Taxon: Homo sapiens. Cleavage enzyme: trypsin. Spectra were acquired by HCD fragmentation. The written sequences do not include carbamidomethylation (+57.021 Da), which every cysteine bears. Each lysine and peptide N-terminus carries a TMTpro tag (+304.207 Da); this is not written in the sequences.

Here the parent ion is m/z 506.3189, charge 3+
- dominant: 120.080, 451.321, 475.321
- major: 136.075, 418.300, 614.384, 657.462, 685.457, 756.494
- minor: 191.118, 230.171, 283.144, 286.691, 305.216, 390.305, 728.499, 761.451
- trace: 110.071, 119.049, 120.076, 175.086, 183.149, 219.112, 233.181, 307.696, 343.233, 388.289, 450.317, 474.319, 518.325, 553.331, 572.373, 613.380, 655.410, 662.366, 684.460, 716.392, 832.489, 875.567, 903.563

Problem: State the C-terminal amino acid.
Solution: K = lysine.

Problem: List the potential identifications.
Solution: LGPLAFYK (prob. 99%)

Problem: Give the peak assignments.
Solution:
m/z 451.321: y1
m/z 614.384: y2
m/z 307.696: y2^2
m/z 761.451: y3
m/z 832.489: y4
m/z 418.300: b1
m/z 475.321: b2
m/z 572.373: b3
m/z 685.457: b4
m/z 756.494: b5
m/z 903.563: b6
m/z 390.305: a1
m/z 657.462: a4
m/z 728.499: a5
m/z 875.567: a6
m/z 191.118: int. AF-CO
m/z 219.112: int. AF
m/z 120.080: immonium F
m/z 136.075: immonium Y
m/z 305.216: cleaved tag

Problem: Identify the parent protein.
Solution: Mitochondrial dicarboxylate carrier (SLC25A10, Q9UBX3), residues 247 to 254.

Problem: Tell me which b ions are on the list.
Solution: b1, b2, b3, b4, b5 and b6.

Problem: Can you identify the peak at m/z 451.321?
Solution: The ion at m/z 451.321 is y1, corresponding to the last residue (K), charge 1+.